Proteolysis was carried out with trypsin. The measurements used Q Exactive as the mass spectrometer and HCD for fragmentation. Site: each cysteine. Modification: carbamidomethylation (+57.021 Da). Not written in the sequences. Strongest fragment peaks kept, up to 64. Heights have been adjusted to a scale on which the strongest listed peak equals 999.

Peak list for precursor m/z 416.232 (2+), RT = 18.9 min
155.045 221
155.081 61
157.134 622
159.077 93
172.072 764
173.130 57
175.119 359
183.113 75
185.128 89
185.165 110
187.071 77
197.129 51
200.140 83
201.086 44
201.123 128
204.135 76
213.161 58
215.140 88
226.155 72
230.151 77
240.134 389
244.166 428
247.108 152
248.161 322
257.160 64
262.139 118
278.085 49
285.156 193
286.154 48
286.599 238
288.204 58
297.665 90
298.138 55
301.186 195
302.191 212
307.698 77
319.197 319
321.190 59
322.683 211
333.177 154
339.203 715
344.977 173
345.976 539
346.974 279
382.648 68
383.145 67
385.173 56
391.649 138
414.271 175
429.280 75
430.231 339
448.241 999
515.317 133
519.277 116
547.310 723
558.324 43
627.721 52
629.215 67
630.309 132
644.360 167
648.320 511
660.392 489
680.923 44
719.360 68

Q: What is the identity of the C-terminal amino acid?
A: Lysine, K.

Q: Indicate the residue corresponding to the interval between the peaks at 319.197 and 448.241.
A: For a gap of 129.044, the match is glutamate (E), with residue mass 129.043.

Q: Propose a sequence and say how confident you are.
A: {"GNLVEATK": "almost certain, 99%"}

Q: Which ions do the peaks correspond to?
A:
  155.045 b2-NH3
  172.072 b2
  230.151 y2-H2O
  248.161 y2
  257.160 a3
  285.156 b3
  301.186 y3-H2O
  319.197 y3
  430.231 y4-H2O
  448.241 y4
  547.310 y5
  660.392 y6

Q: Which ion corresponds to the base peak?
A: The peak at m/z 448.241 is assigned to y4, which represents the last 4 residues (EATK), charge 1+.

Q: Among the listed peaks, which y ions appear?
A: y2, y3, y4, y5 and y6.